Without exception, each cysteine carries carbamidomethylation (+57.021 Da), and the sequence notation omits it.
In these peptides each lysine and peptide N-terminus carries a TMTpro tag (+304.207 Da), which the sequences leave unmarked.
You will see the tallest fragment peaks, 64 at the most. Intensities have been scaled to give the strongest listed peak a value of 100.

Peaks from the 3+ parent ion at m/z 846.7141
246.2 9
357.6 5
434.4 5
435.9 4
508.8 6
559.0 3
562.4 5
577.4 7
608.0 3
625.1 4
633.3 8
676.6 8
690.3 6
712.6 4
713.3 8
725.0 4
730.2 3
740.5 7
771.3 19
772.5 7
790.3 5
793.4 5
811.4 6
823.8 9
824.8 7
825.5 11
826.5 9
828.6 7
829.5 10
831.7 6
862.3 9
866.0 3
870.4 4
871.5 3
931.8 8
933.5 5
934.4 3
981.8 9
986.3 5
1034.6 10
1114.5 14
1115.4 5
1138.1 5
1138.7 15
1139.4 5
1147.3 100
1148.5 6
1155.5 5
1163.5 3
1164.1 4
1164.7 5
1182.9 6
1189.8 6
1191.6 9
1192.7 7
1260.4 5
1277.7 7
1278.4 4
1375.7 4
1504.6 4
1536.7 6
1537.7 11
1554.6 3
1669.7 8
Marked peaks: y2 = 246.2, b1 = 434.4, y8++ = 435.9, b2 = 562.4, y5 = 577.4, b3 = 633.3, b4 = 690.3, y7 = 771.3, b6 = 862.3, y8 = 870.4, b7 = 933.5, b7 isotope = 934.4, b16++ = 981.8, b8 = 1034.6, y10 = 1114.5, y10 isotope = 1115.4, b19-H2O++ = 1138.1, b19++ = 1147.3, b9 = 1163.5, b10 = 1277.7, y12 = 1375.7, y13 = 1504.6, b12-NH3 = 1536.7
Best candidate: EQAGGDATENFEDVGHS[+27.9949]TDAR
Estimated confidence: 50%
Next best: EQAGGDATENFEDVGHST[+27.9949]DAR 40%
Source protein: Cytochrome b5 (Cyb5a, P56395)
Residues: 53-73
Neutral mass: 2537.120 Da

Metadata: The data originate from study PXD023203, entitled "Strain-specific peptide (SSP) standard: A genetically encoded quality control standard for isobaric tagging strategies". The sample is from Mus musculus. Mouse liver proteins digested with trypsin, peptides labelled with TMTpro 16-plex, pooled 1:1 across channels, C18 SPE; Orbitrap Eclipse LC-MS with hrMS2, SPS-MS3 or RTS-MS3 acquisition, with or without FAIMS. Sample conditions: material: liver; mixed channels: liver from 8 mouse strains (129S1/SvImJ, A/J, C57BL/6J, CAST/EiJ, NOD/ShiLtJ, NZO/HlLtJ, PWK/PhJ, WSB/EiJ). The protease used was trypsin. The mass spectrometer used was Orbitrap Eclipse, with CID as the fragmentation method. Low-resolution MS/MS; allow 0.5 m/z on fragment masses.